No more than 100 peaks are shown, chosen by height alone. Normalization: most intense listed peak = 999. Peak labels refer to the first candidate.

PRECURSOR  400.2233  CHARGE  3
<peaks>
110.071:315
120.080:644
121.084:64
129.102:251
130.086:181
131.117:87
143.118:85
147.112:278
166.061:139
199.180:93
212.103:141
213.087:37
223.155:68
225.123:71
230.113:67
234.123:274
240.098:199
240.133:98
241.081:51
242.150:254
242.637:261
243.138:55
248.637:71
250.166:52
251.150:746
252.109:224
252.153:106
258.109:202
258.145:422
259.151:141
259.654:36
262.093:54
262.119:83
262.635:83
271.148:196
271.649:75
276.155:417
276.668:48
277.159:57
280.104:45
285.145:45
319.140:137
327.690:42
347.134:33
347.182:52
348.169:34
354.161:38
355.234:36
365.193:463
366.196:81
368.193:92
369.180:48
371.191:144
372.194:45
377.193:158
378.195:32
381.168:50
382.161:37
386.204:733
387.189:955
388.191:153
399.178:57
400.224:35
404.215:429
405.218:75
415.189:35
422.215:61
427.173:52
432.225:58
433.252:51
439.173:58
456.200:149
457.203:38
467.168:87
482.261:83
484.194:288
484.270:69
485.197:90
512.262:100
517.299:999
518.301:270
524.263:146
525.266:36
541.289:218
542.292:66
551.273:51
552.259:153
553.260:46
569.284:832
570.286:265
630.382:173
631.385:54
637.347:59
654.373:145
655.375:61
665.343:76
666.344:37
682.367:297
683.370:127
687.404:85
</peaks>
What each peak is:
m/z 517.299: y4
m/z 387.189: y3-NH3
m/z 569.284: b5
m/z 251.150: b2
m/z 386.204: y3-H2O
m/z 120.080: immonium F
m/z 365.193: b3
m/z 404.215: y3
m/z 258.145: y2-H2O
m/z 276.155: y2
m/z 110.071: immonium H
m/z 682.367: b6
m/z 147.112: y1
m/z 234.123: int(NF-CO)
m/z 518.301: y4 13C
m/z 570.286: b5 13C
m/z 242.150: int(IQ)
m/z 129.102: y1-H2O
m/z 252.109: int(HN)
m/z 541.289: a5
m/z 258.109: int(QE)
m/z 240.098: int(QE-H2O)
m/z 130.086: y1-NH3
m/z 630.382: y5
m/z 388.191: y3-NH3 13C
m/z 552.259: b5-NH3
m/z 456.200: int(HNFG)
m/z 654.373: a6
m/z 371.191: int(IQE)
m/z 259.151: y2-H2O 13C
m/z 319.140: int(NFG)
m/z 683.370: b6 13C
m/z 252.153: b2 13C
m/z 512.262: b4
m/z 687.404: y6
m/z 262.119: int(NF)
m/z 366.196: b3 13C
m/z 665.343: b6-NH3
m/z 405.218: y3 13C
m/z 484.270: a4
m/z 223.155: a2
m/z 230.113: int(QE-CO)
m/z 542.292: a5 13C
m/z 121.084: immonium F 13C
m/z 655.375: a6 13C
m/z 432.225: int(NFGL)
m/z 277.159: y2 13C
m/z 399.178: int(HNF)
m/z 631.385: y5 13C
m/z 347.182: b3-H2O
m/z 551.273: b5-H2O
m/z 553.260: b5-NH3 13C
m/z 372.194: int(IQE) 13C
m/z 285.145: b5++
m/z 457.203: int(HNFG) 13C
m/z 666.344: b6-NH3 13C
m/z 355.234: int(LIQ)
m/z 400.224: p+++
m/z 348.169: b3-NH3
Rank 1: IHNFGLIQEK
Chance of being right: 99%
Modifications: none | Formula: C55H87N15O15 | Theoretical neutral mass: 1197.6506 Da | Mass error: -2.1 ppm | Backbone bonds with an ion: 8 of 9 | Protein match: Very long-chain specific acyl-CoA dehydrogenase, mitochondrial (ACADVL, P49748) | Taxon: Homo sapiens | Order taken from the database: I1-H2

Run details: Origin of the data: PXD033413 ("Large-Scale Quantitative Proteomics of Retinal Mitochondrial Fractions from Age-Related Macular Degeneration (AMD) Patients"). This one is from Homo sapiens. RPE pellets freeze/thawed, differential centrifugation to organelle-enriched fraction; surfactant cocktail extraction, precipitation, on-pellet tryptic digestion; nano-LC (65 cm C18, 180 min) Orbitrap Fusion Lumos DDA, HCD, 240k MS1 (IonStar label-free). Conditions of this sample: material: retinal pigment epithelium, organelle-enriched fraction; clinical group: no AMD (Minnesota Grading System stage 1). Digestion of the proteins employed trypsin. The measurements were made on Orbitrap Fusion Lumos.